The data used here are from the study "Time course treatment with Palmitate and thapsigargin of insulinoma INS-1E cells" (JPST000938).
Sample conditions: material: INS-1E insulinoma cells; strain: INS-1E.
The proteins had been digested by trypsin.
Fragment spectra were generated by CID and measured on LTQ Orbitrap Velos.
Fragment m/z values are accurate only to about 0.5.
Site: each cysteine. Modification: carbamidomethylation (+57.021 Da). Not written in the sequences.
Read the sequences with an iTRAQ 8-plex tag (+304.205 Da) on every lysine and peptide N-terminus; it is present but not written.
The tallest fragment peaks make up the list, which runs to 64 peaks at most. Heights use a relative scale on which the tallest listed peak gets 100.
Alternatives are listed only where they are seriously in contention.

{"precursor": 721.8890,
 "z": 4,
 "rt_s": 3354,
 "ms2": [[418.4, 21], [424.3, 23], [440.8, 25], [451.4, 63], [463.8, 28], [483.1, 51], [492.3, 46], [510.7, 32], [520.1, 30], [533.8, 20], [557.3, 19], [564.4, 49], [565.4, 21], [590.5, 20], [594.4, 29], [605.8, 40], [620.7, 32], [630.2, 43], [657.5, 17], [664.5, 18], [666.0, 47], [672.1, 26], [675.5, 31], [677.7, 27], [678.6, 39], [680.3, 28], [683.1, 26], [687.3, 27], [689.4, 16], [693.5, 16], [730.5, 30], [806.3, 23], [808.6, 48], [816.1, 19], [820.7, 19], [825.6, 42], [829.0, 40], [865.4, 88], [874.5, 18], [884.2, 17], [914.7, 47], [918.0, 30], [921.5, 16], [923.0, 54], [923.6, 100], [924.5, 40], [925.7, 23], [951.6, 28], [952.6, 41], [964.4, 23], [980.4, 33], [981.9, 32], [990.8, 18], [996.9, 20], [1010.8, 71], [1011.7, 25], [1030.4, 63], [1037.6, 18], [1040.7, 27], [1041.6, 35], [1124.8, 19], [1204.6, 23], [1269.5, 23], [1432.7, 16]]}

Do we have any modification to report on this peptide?
Yes, report oxidation on M2 and oxidation on M15.

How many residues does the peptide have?
22 residues in total.

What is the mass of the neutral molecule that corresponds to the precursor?
2883.527 Da [(m/z − 1.00728) × 4].

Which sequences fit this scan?
1. IM[Oxidation]LFTGGPPTQGPGM[Oxidation]VVGDELK (prob. 0.99)

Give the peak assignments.
418.4	b1
451.4	y1
483.1	y6++
564.4	y2
678.6	b3
683.1	y10++
693.5	y3
808.6	y4
825.6	b4
874.5	y14++
923.0	y15++
951.6	y16++
980.4	y17++
1010.8	b17++
1030.4	y18++ or b18-H2O++
1040.7	b7

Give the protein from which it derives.
Protein transport protein SEC23 (Sec23b, A0A8I5ZKS5, Rattus norvegicus), residues 288 to 309 (not unique: other genes encoding it, 1).